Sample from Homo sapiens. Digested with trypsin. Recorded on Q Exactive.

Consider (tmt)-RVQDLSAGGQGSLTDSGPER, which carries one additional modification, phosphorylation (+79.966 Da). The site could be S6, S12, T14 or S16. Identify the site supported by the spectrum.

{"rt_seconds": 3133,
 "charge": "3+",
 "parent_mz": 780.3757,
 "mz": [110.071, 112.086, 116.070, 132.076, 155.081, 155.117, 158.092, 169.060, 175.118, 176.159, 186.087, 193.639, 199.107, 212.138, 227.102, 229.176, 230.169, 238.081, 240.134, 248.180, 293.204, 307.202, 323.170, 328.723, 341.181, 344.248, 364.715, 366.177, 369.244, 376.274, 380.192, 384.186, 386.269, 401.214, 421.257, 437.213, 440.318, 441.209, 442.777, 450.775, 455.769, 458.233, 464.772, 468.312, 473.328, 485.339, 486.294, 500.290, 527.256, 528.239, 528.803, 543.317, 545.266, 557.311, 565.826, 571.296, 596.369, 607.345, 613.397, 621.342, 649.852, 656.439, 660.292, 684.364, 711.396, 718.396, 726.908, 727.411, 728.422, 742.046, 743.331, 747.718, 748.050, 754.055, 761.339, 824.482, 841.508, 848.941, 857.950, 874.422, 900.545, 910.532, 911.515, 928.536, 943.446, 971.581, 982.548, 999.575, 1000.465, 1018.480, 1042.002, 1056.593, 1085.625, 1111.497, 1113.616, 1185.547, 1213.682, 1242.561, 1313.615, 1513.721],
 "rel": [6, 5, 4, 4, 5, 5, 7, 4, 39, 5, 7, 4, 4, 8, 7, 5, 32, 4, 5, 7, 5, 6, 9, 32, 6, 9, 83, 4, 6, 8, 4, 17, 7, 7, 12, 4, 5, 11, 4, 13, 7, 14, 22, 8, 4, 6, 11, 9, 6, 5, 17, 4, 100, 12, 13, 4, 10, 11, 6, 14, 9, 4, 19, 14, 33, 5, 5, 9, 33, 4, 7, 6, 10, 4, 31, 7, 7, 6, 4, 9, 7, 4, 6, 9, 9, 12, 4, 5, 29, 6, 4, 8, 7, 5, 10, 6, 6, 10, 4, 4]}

The fragment evidence, y_7 at 761.339 and y_8 at 874.422, agrees with S12 but not with T14. S12 fits y_5 at 545.266, y_6 at 660.292 and y_7 at 761.339; the alternative, S16, fails to. Ion evidence (b_6^2+ at 464.772, b_8^2+ at 528.803 and b_10^2+ at 621.342) fits S12, not S6. The modification lies on S12, hence (tmt)-RVQDLSAGGQGS(ph)LTDSGPER.

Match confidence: very high, 99%
Fragment annotation: 112.086 is imm R-NH3; 155.081 is internal GP; 158.092 is y_1-NH3; 175.118 is y_1; 186.087 is internal GQ; 193.639 is b_1^2+; 199.107 is internal PE-CO; 227.102 is internal PE; 230.169 is whole tag; 307.202 is b_3^2+; 364.715 is b_4^2+; 384.186 is y_3-NH3; 386.269 is b_1; 401.214 is y_3; 421.257 is b_5^2+; 441.209 is y_4-NH3; 455.769 is b_6-H2O^2+; 458.233 is y_4; 464.772 is b_6^2+; 468.312 is b_2-NH3; 485.339 is b_2; 500.290 is b_7^2+; 527.256 is y_5-H2O; 528.239 is y_5-NH3; 528.803 is b_8^2+; 545.266 is y_5; 557.311 is b_9^2+; 596.369 is b_3-NH3; 613.397 is b_3; 621.342 is b_10^2+; 649.852 is b_11^2+; 660.292 is y_6; 684.364 is b_12-H3PO4^2+; 711.396 is b_4-NH3; 728.422 is b_4; 743.331 is y_7-H2O; 747.718 is prec-H3PO4^3+; 748.050 is prec-H3PO4^3+ 13C; 761.339 is y_7; 824.482 is b_5-NH3; 841.508 is b_5; 848.941 is b_15-H3PO4^2+; 874.422 is y_8; 900.545 is a_6; 910.532 is b_6-H2O; 911.515 is b_6-NH3; 928.536 is b_6; 943.446 is y_9-H3PO4; 971.581 is a_7; 982.548 is b_7-NH3; 999.575 is b_7; 1000.465 is y_10-H3PO4; 1018.480 is b_18^2+; 1056.593 is b_8; 1085.625 is a_9; 1113.616 is b_9; 1185.547 is y_12-H3PO4; 1242.561 is y_13-H3PO4; 1313.615 is y_14-H3PO4; 1513.721 is y_16-H3PO4